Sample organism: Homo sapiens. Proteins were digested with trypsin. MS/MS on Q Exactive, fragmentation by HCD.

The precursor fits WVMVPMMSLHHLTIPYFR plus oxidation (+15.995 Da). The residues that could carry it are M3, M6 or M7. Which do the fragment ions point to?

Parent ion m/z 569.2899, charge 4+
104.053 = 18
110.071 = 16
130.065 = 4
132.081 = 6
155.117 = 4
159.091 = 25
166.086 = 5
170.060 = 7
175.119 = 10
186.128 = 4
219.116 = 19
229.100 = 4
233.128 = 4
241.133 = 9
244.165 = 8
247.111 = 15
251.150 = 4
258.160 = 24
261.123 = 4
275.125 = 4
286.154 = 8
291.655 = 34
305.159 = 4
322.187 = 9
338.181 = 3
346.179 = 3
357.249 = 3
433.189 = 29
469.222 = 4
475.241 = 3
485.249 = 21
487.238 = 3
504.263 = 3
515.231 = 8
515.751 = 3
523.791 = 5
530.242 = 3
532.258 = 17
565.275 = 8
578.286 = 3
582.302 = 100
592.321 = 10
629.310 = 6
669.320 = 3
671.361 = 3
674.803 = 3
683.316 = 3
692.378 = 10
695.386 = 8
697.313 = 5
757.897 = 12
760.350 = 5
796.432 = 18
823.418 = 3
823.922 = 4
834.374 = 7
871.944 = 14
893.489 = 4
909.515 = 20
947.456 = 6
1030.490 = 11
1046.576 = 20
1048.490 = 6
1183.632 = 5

The modification is located at M3, i.e. WVM[+15.9949]VPMMSLHHLTIPYFR. The ions b3 at 433.189, b4 at 532.258 and y14++ at 871.944 fit M3 and not M6. A modification at M3 accounts for b3 at 433.189, b4 at 532.258 and y14++ at 871.944, whereas one at M7 does not.

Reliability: 0.99
Fragment matches:
* 104.053 = imm M
* 110.071 = imm H
* 159.091 = imm W
* 175.119 = y1
* 219.116 = internal VM[+15.9949]-CO
* 229.100 = internal PM
* 233.128 = internal PY-CO
* 247.111 = internal VM[+15.9949]
* 251.150 = internal LH
* 258.160 = a2
* 261.123 = internal PY
* 275.125 = internal HH
* 286.154 = b2
* 291.655 = y4++
* 305.159 = y2-NH3
* 322.187 = y2
* 338.181 = internal SLH
* 346.179 = internal VM[+15.9949]V
* 433.189 = b3
* 469.222 = internal MSLH
* 475.241 = internal SLHH
* 485.249 = y3
* 504.263 = a4
* 523.791 = y8++
* 532.258 = b4
* 565.275 = y4-NH3
* 582.302 = y4
* 592.321 = y9++
* 629.310 = b5
* 683.316 = b11++
* 692.378 = y11++
* 695.386 = y5
* 697.313 = internal PMMSLH
* 757.897 = y12++
* 760.350 = b6
* 796.432 = y6
* 823.418 = y13++
* 823.922 = y13++ M+1
* 871.944 = y14++
* 909.515 = y7
* 1046.576 = y8
* 1183.632 = y9